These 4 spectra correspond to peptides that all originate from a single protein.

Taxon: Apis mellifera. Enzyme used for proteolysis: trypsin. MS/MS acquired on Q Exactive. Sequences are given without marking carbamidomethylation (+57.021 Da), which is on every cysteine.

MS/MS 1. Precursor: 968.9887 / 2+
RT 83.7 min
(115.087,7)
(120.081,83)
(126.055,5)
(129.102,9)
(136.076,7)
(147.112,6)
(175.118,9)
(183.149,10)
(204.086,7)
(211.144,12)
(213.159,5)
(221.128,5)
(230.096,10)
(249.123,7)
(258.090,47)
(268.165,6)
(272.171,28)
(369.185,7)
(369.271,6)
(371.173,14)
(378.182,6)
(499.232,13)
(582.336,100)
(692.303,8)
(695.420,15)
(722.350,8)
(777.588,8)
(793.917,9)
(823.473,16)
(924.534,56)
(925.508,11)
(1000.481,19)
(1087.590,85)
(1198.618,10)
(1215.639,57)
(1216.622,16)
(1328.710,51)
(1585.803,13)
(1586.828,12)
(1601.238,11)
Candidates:
1. FGFPCLQYTQLPVNPR: 99%
Identified fragments: y1 (175.118) | y2 (272.171) | y5 (582.336) | y6 (695.420) | y7 (823.473) | y8 (924.534) | y9 (1087.590) | y10 (1215.639) | y11 (1328.710) | y13 (1585.803) | y3-NH3 (369.185) | y10-NH3 (1198.618) | LP-CO internal (183.149) | LP internal (211.144) | PC-CO internal (230.096) | PC internal (258.090) | PCL internal (371.173) | PCLQ internal (499.232) | Imm-F (120.081) | Imm-Y (136.076)

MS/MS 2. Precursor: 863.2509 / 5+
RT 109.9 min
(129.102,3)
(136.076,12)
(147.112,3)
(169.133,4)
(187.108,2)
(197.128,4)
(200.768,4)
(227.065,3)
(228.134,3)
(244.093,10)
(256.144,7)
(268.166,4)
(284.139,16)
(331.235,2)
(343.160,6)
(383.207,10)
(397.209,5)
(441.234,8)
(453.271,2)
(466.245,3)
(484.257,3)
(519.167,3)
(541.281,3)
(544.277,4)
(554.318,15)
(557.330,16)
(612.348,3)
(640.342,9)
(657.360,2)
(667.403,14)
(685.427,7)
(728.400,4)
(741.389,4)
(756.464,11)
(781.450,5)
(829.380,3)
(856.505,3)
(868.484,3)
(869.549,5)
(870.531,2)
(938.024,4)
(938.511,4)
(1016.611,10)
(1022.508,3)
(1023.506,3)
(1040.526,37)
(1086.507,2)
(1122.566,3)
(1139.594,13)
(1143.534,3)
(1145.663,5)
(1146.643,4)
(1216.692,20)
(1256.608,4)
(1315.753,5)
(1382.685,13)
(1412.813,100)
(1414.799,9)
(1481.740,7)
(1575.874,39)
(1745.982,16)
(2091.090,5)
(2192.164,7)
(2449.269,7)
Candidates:
1. TPIEIINSGDVQDVPWVTGVTSEEGLYPVAEFIAKPEALK: 95%
Identified fragments: y1 (147.112) | y3 (331.235) | y5 (557.330) | y6 (685.427) | y7 (756.464) | y8 (869.549) | y9 (1016.611) | y10 (1145.663) | y11 (1216.692) | y12 (1315.753) | y13 (1412.813) | y14 (1575.874) | y16 (1745.982) | y17++ (938.024) | y19 (2091.090) | y20 (2192.164) | y23 (2449.269) | b4 (441.234) | b5 (554.318) | b6 (667.403) | b7 (781.450) | b8 (868.484) | b10 (1040.526) | b11 (1139.594) | b13 (1382.685) | b14 (1481.740) | y1-H2O (129.102) | b10-H2O (1022.508) | b10-NH3 (1023.506) | b11-NH3 (1122.566) | VP-CO internal (169.133) | VP internal (197.128) | IN internal (228.134) | QD internal (244.093) | PW-CO internal (256.144) | PVA internal (268.166) | PW internal (284.139) | DVQ internal (343.160) | VPW internal (383.207) | PVAE internal (397.209) | PIEI internal (453.271) | PWVT internal (484.257) | PWVTG internal (541.281) | PVAEF internal (544.277) | PWVTGV internal (640.342) | PVAEFI internal (657.360) | Imm-Y (136.076)

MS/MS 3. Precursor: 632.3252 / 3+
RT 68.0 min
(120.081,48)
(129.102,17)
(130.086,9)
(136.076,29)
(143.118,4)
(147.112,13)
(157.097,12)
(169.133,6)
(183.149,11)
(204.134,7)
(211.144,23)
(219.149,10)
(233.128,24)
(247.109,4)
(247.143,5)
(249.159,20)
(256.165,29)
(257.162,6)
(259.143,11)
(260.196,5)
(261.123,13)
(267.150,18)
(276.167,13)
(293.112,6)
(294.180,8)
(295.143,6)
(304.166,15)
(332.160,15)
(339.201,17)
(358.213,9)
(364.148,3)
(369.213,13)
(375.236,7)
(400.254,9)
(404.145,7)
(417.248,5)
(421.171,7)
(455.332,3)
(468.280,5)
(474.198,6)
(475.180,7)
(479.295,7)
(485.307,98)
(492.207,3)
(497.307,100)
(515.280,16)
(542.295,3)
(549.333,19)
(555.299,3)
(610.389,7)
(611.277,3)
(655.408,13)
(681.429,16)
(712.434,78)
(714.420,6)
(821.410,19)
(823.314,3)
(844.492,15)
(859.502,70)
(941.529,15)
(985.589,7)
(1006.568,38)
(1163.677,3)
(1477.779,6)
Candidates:
1. QYEAYEGIPYALPPVGK: 99%
Identified fragments: y1 (147.112) | y2 (204.134) | y4 (400.254) | y5 (497.307) | y5++ (249.159) | y6 (610.389) | y7 (681.429) | y8 (844.492) | b3 (421.171) | b4 (492.207) | y1-H2O (129.102) | y1-NH3 (130.086) | b3-NH3 (404.145) | b4-H2O (474.198) | b4-NH3 (475.180) | b7-H2O (823.314) | PPV internal (294.180) | PYA internal (332.160) | YEA internal (364.148) | PYALP internal (542.295) | Imm-Y (136.076)
Probable co-eluting peptide: VGVFFGGLPIQK, 2+, precursor 631.37. Ions: b2 (157.097) | b3 (256.165) | y4 (485.307) | y6 (655.408) | y7 (712.434) | y8 (859.502) | y9 (1006.568)

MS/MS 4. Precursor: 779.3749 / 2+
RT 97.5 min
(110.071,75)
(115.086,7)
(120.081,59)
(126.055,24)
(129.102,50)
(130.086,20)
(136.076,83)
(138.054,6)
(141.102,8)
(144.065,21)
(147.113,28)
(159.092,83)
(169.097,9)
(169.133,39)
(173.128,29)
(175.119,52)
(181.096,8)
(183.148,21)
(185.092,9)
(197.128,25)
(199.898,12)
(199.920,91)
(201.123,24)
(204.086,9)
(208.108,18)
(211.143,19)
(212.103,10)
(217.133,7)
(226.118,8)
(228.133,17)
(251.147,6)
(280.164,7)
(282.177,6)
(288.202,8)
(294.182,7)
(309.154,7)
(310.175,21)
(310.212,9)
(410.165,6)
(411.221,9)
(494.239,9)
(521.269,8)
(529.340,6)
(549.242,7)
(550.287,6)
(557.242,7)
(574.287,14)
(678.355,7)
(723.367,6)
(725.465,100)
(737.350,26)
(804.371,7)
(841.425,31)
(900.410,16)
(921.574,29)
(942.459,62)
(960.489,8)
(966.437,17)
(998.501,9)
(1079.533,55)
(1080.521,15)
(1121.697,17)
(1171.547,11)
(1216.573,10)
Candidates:
1. QPVWFYYYTYK: 99%
Identified fragments: y1 (147.113) | y2 (310.175) | y3 (411.221) | y4 (574.287) | y5 (737.350) | y6 (900.410) | b2 (226.118) | y1-H2O (129.102) | y1-NH3 (130.086) | b2-H2O (208.108) | b4-NH3 (494.239) | b6-NH3 (804.371) | Imm-F (120.081) | Imm-Y (136.076) | Imm-W (159.092)

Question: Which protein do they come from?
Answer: Carboxylic ester hydrolase (Jhe, Q76LA5).

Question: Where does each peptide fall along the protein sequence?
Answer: QYEAYEGIPYALPPVGK (44-60), FGFPCLQYTQLPVNPR (81-96), TPIEIINSGDVQDVPWVTGVTSEEGLYPVAEFIAKPEALK (319-358), QPVWFYYYTYK (434-444).

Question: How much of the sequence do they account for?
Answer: Of the 567 residues in the protein, the peptides cover 84, or 15%.